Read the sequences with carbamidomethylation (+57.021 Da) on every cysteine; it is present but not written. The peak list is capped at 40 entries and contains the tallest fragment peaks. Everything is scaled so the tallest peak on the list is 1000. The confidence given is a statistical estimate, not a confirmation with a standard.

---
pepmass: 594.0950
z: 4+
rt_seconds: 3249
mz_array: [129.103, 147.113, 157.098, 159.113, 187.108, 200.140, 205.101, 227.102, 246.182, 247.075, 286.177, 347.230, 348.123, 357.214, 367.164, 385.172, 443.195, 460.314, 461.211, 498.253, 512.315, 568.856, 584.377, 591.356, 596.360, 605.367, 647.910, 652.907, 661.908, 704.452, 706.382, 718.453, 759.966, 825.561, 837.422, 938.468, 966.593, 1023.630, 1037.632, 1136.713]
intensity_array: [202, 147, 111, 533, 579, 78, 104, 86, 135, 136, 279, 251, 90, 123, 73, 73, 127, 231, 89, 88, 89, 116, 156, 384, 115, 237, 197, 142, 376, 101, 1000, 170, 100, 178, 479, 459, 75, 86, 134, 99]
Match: SVVAKVKIPEGTILTMDMLTVK, very high
Modified residues: none
Share of listed intensity explained: 83%
Protein match: N-acetylneuraminate-9-phosphate synthase (NANS, Q9NR45)
Protein positions: 294-315
Assigned peaks: 706.38 = y6 | 187.11 = b2 | 159.11 = a2 | 837.42 = y7 | 938.47 = y8 | 591.36 = y5 | 661.91 = b13^2+ | 286.18 = b3 | 347.23 = y3 | 605.37 = b12^2+ | 460.31 = y4 | 129.10 = y1-H2O | 825.56 = b8 | 718.45 = b14^2+ | 584.38 = b6 | 147.11 = y1 | 652.91 = b13-H2O^2+ | 247.08 = internal-MD | 246.18 = y2 | 357.21 = b4 | 596.36 = b12-H2O^2+ | 759.97 = b15-H2O^2+ | 348.12 = internal-TMD | 461.21 = internal-LTMD | 227.10 = internal-PE | 200.14 = internal-AK | 385.17 = internal-PEGT

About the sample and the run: The sample was prepared from Homo sapiens. Digested with trypsin. Fragmentation = HCD.